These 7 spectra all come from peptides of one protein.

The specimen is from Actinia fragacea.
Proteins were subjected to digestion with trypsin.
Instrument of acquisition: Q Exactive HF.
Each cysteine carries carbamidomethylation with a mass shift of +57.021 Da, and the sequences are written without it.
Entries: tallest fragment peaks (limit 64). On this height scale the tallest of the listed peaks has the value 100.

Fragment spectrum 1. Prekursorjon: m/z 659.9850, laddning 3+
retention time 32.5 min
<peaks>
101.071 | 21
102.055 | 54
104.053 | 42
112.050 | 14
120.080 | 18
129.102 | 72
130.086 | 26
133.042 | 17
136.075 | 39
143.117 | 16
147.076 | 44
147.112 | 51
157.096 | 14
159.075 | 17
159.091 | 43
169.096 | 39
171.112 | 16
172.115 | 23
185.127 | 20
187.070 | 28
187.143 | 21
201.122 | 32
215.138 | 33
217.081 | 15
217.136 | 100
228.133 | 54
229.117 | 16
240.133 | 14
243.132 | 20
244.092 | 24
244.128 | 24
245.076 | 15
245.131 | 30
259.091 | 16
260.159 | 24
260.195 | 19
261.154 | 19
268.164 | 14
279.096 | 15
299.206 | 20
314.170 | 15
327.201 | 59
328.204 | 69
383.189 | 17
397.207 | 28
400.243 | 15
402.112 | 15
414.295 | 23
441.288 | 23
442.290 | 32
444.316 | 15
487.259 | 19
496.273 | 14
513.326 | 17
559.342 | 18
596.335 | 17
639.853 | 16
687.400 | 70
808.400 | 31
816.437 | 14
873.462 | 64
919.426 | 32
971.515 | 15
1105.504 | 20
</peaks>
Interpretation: MIEKEEDTEGEGADALIK [firm, 99%]
Labelled peaks: {"102.055": "immonium E", "104.053": "immonium M", "129.102": "y1-H2O", "130.086": "y1-NH3", "147.112": "y1", "187.143": "y3(2+)", "217.136": "a2", "244.092": "int(GEG)", "245.131": "b2", "260.195": "y2", "444.316": "y4", "559.342": "y5", "687.400": "y7", "816.437": "y8", "873.462": "y9"}

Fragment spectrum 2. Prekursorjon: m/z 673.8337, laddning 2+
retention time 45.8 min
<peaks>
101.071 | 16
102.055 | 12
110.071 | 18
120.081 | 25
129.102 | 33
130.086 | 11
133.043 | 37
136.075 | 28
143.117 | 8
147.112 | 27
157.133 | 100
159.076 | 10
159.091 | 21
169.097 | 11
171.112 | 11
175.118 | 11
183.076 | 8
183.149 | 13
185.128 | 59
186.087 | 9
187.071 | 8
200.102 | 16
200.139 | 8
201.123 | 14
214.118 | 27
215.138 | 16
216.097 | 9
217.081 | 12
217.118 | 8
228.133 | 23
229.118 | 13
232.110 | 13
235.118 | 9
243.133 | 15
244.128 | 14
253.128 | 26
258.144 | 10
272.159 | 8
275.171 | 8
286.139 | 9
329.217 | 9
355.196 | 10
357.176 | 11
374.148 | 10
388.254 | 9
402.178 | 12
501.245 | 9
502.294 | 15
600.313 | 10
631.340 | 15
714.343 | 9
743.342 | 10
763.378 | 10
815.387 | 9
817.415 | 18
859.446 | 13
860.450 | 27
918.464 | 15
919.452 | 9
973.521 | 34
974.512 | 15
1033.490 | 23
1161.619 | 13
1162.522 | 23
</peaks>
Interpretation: ALEDTWENLQK [firm, 99%]
Labelled peaks: {"101.071": "immonium Q", "102.055": "immonium E", "129.102": "y1-H2O", "130.086": "y1-NH3", "147.112": "y1", "157.133": "a2", "159.091": "immonium W", "185.128": "b2", "258.144": "y2-NH3", "275.171": "y2", "357.176": "int(ENL)", "388.254": "y3", "502.294": "y4", "631.340": "y5", "817.415": "y6", "918.464": "y7", "1033.490": "y8"}

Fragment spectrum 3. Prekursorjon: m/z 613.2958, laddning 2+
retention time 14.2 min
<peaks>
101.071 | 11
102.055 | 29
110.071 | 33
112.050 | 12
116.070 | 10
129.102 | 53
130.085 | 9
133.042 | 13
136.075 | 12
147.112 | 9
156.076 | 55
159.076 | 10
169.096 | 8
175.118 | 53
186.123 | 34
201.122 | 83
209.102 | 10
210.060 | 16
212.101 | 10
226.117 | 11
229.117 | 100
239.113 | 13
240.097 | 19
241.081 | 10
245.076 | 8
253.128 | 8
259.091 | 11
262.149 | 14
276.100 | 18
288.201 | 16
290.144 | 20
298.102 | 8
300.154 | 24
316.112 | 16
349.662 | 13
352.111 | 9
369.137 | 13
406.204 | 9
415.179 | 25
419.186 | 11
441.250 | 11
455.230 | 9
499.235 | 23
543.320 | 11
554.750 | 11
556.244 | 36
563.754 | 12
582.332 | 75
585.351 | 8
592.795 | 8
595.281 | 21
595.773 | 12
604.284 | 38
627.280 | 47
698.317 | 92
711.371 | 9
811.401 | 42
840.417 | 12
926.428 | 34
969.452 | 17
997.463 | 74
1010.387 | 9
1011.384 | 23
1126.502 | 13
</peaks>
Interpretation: VEADIAAHEDR [firm, 99%]
Labelled peaks: {"102.055": "immonium E", "110.071": "immonium H", "175.118": "y1", "201.122": "a2", "209.102": "int(AH)", "229.117": "b2", "245.076": "int(ED)", "290.144": "y2", "298.102": "int(EAD-H2O)", "300.154": "b3", "316.112": "int(EAD)", "349.662": "y6(2+)", "406.204": "y7(2+)", "415.179": "b4", "419.186": "y3", "499.235": "y9(2+)", "554.750": "y10-H2O(2+)", "556.244": "y4", "563.754": "y10(2+)", "604.284": "prec-H2O(2+)", "627.280": "y5", "698.317": "y6", "811.401": "y7", "926.428": "y8", "997.463": "y9", "1126.502": "y10"}

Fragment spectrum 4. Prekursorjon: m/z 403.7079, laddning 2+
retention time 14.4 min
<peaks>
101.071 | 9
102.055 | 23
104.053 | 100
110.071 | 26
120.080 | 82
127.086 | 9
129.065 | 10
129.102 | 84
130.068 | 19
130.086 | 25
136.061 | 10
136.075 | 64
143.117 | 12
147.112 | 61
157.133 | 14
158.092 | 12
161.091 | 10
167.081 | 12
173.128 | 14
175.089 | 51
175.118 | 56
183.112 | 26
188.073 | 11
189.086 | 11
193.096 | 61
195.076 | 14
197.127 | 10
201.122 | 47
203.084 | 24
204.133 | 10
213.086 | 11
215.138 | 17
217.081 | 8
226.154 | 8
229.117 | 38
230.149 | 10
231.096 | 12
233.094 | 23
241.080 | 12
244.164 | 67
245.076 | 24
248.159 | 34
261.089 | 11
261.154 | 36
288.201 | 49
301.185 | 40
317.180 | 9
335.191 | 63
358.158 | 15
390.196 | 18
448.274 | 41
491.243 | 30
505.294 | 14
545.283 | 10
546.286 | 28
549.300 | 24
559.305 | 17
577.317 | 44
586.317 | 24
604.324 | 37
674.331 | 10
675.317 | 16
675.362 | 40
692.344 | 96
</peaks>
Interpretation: MALTEGGK [firm, 99%]
Labelled peaks: {"102.055": "immonium E", "104.053": "immonium M", "129.102": "y1-H2O", "130.086": "y1-NH3", "147.112": "y1", "175.089": "a2", "203.084": "b2", "204.133": "y2", "261.154": "y3", "390.196": "y4", "491.243": "y5", "586.317": "y6-H2O", "604.324": "y6", "675.362": "y7"}

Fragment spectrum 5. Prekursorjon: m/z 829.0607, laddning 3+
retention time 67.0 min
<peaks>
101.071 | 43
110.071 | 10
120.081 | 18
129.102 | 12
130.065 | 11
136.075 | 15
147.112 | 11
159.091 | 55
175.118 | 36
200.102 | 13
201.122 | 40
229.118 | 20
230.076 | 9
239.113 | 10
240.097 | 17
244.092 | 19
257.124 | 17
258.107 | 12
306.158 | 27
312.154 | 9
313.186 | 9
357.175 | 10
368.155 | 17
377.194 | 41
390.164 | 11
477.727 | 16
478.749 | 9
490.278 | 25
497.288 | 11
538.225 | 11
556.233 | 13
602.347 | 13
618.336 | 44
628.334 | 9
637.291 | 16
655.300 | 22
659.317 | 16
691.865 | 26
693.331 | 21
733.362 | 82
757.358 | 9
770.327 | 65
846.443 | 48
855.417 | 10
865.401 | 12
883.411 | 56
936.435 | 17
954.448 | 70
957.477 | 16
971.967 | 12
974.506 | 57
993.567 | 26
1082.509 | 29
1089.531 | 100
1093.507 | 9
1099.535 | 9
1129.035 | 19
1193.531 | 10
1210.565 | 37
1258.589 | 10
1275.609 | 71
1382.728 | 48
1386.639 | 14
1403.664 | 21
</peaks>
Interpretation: TEHSTVDLAQQWDQLDQLAMR [firm, 99%]
Labelled peaks: {"101.071": "immonium Q", "110.071": "immonium H", "159.091": "immonium W", "175.118": "y1", "200.102": "int(AQ)", "201.122": "int(TV)", "229.118": "int(DL)", "244.092": "int(DQ)", "257.124": "int(QQ)", "306.158": "y2", "313.186": "int(LAQ)", "357.175": "int(DQL)", "368.155": "b3", "377.194": "y3", "477.727": "b9(2+)", "478.749": "y8-H2O(2+)", "490.278": "y4", "538.225": "b5-H2O", "556.233": "b5", "618.336": "y5", "637.291": "b6-H2O", "655.300": "b6", "693.331": "y11-H2O(2+)", "733.362": "y6", "757.358": "y12-H2O(2+)", "770.327": "b7", "846.443": "y7", "855.417": "a8", "865.401": "b8-H2O", "883.411": "b8", "936.435": "b9-H2O", "954.448": "b9", "957.477": "y8-NH3", "974.506": "y8", "1082.509": "b10", "1089.531": "y9", "1193.531": "b11-NH3", "1210.565": "b11", "1258.589": "y10-NH3", "1275.609": "y10", "1386.639": "y11-NH3", "1403.664": "y11"}

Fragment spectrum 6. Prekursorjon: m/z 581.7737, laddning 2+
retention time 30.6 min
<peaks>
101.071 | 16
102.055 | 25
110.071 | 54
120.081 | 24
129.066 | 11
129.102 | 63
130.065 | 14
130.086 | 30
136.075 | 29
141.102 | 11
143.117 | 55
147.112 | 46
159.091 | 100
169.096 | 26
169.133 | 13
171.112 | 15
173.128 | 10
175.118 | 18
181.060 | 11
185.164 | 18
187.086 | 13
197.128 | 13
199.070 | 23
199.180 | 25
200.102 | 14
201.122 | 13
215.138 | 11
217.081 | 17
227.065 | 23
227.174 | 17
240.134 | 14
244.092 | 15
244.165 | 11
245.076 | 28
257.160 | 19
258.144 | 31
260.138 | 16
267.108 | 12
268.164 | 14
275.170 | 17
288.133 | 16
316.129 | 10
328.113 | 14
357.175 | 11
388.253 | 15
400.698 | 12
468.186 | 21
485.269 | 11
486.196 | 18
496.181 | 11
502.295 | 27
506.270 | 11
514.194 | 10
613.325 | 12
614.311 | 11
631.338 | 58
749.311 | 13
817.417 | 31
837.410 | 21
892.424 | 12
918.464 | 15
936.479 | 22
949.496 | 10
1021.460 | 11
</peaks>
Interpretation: EDTWENLQK [firm, 99%]
Labelled peaks: {"101.071": "immonium Q", "102.055": "a1", "129.102": "y1-H2O", "130.086": "y1-NH3", "147.112": "y1", "159.091": "immonium W", "217.081": "a2", "227.065": "b2-H2O", "245.076": "b2", "257.160": "y2-H2O", "258.144": "y2-NH3", "275.170": "y2", "328.113": "b3-H2O", "357.175": "int(ENL)", "388.253": "y3", "400.698": "y6-NH3(2+)", "485.269": "y4-NH3", "502.295": "y4", "514.194": "b4-H2O", "613.325": "y5-H2O", "614.311": "y5-NH3", "631.338": "y5", "817.417": "y6", "918.464": "y7"}

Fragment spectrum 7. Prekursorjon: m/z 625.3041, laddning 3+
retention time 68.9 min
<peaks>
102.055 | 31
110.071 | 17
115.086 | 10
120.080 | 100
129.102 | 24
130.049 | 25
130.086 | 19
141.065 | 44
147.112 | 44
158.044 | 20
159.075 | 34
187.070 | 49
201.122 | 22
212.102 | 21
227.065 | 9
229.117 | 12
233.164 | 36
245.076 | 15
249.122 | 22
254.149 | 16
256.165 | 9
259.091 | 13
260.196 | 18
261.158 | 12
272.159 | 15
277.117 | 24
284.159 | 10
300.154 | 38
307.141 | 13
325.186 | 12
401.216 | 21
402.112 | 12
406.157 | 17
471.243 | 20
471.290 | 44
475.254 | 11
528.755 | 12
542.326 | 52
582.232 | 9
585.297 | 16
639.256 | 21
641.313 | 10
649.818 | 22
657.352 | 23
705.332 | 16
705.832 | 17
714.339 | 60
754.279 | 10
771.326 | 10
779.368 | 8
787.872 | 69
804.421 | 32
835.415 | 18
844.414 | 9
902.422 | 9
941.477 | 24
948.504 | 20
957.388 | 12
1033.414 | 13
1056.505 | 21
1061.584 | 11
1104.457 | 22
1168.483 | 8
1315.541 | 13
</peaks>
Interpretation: ADLFEELDHFDAPNIK [firm, 99%]
Labelled peaks: {"102.055": "immonium E", "110.071": "immonium H", "120.080": "immonium F", "129.102": "y1-H2O", "130.086": "y1-NH3", "147.112": "y1", "159.075": "a2", "187.070": "b2", "201.122": "int(DL-CO)", "212.102": "int(PN)", "229.117": "int(DL)", "233.164": "int(LF-CO)", "249.122": "int(FE-CO)", "259.091": "int(EE)", "260.196": "y2", "261.158": "int(LF)", "272.159": "a3", "277.117": "int(FE)", "300.154": "b3", "325.186": "int(PNI)", "406.157": "int(FEE)", "471.243": "y8(2+)", "471.290": "y4", "528.755": "y9(2+)", "542.326": "y5", "585.297": "y10(2+)", "649.818": "y11(2+)", "657.352": "y6", "705.332": "y12-H2O(2+)", "705.832": "y12-NH3(2+)", "714.339": "y12(2+)", "787.872": "y13(2+)", "804.421": "y7", "835.415": "y14-H2O(2+)", "844.414": "y14(2+)", "941.477": "y8", "1056.505": "y9"}

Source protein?
Spectrin alpha chain, non-erythrocytic 1-like (LOC116308157, A0A6P8J9G7, Actinia tenebrosa).